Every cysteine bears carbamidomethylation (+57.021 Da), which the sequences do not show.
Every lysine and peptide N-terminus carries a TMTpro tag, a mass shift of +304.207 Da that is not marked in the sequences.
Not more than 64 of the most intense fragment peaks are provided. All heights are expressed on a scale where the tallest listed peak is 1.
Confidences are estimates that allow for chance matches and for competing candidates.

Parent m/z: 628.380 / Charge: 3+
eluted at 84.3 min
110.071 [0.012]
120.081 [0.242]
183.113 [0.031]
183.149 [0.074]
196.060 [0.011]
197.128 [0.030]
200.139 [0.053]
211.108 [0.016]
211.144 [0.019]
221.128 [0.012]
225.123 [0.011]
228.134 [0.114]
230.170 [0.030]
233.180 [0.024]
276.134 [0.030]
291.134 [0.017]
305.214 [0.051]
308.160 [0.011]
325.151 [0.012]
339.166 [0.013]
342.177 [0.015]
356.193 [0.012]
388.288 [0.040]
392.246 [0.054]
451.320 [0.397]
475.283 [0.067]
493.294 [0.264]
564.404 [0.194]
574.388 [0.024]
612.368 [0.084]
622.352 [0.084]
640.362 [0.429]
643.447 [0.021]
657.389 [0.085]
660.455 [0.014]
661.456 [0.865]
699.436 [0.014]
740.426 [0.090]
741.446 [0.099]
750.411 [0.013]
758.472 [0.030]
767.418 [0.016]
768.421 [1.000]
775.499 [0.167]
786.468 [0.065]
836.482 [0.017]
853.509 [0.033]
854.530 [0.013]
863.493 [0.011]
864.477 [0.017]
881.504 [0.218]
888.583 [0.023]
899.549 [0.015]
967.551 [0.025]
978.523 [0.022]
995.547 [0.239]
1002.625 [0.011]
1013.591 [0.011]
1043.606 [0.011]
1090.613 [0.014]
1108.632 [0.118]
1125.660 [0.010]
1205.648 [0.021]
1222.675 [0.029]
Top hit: STFQINLNPLK (99%)
Modified residues: only the fixed ones | Chemical formula: C74[13C]14H145N17[15N]4O23 | Calculated monoisotopic mass: 1882.1173 Da | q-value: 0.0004 | Order not shown by the fragments: none
Identified fragments: 120.081: imm F | 183.149: int(PL-CO) | 200.139: int(IN-CO) | 211.144: int(PL) | 228.134: int(IN) | 276.134: int(FQ) | 305.214: whole tag | 342.177: int(NLN) | 356.193: int(QIN) | 392.246: b1 | 451.320: y1 | 475.283: b2-H2O | 493.294: b2 | 564.404: y2 | 612.368: a3 | 622.352: b3-H2O | 640.362: b3 | 643.447: y3-H2O | 661.456: y3 | 740.426: a4 | 750.411: b4-H2O | 758.472: y4-NH3 | 768.421: b4 | 775.499: y4 | 853.509: a5 | 863.493: b5-H2O | 864.477: b5-NH3 | 881.504: b5 | 888.583: y5 | 967.551: a6 | 978.523: b6-NH3 | 995.547: b6 | 1002.625: y6 | 1090.613: b7-H2O | 1108.632: b7 | 1205.648: b8-NH3 | 1222.675: b8

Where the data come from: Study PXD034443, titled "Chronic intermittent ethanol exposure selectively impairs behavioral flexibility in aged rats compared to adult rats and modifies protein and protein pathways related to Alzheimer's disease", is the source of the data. The sample comes from Rattus norvegicus. Sample conditions: material: hippocampus; time: young adult (8 weeks old at start); tmt mix: ethanol gavage and water gavage rats; fraction: 20. The enzyme used for digestion was trypsin. Instrument: Q Exactive HF.